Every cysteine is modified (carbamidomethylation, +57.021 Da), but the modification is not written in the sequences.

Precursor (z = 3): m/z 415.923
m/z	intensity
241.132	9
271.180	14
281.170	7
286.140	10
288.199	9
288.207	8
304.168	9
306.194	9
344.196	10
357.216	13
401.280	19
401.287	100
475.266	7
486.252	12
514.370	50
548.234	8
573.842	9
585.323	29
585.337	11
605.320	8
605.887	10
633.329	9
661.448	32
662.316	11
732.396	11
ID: VKELDFLILR (high, 99%)
Mods: none
Bonds covered: 6 of 9
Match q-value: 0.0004
From protein: Phage protein (A0A6M4B7G0)
Position in protein: 125-134
Stretches of unproven order: K2-E3, L4-D5, L9-R10
Fragment annotation: 271.18 (y2-NH3), 288.20 (y2), 357.22 (b3), 401.29 (y3), 486.25 (internal KELD), 514.37 (y4), 573.84 (y9 2+), 585.32 (b5), 661.45 (y5), 732.40 (b6)

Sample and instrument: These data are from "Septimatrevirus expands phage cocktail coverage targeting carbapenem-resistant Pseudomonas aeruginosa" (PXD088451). The digestion used trypsin. The data come from timsTOF HT.